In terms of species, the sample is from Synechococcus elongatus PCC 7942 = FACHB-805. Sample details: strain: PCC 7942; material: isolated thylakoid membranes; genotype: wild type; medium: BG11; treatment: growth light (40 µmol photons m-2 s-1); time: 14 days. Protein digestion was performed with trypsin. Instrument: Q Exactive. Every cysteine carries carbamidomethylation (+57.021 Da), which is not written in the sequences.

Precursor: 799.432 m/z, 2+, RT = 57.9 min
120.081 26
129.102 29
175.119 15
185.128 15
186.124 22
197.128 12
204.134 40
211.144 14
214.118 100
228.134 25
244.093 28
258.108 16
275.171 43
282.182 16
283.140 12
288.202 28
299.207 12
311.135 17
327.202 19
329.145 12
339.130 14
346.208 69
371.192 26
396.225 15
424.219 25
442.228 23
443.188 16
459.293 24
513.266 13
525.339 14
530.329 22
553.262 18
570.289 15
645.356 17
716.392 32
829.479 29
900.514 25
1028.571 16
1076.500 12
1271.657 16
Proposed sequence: GGVINEQALADAIAAGK, 0.99
Modified residues: none
Molecular formula: C68H116N20O24
Backbone bonds with an ion: 12 of 16
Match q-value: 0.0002
Protein's organism: Synechococcus elongatus
Observed mass: 1596.849 Da
Order not fixed by the main ion series: G1-V3, N5-E6, G16-K17
Peak labels: 129.102 = y(1)-H2O | 185.128 = int. AL | 186.124 = a(3) | 204.134 = y(2) | 214.118 = b(3) | 228.134 = int. IN | 244.093 = int. NE | 258.108 = int. EQ | 275.171 = y(3) | 299.207 = a(4) | 311.135 = int. EQA-H2O | 327.202 = b(4) | 329.145 = int. EQA | 346.208 = y(4) | 371.192 = int. ALAD | 424.219 = b(5)-NH3 | 442.228 = int. EQAL | 443.188 = int. NEQA | 459.293 = y(5) | 530.329 = y(6) | 553.262 = b(6)-NH3 | 570.289 = b(6) | 645.356 = y(7) | 716.392 = y(8) | 829.479 = y(9) | 900.514 = y(10) | 1028.571 = y(11) | 1271.657 = y(13)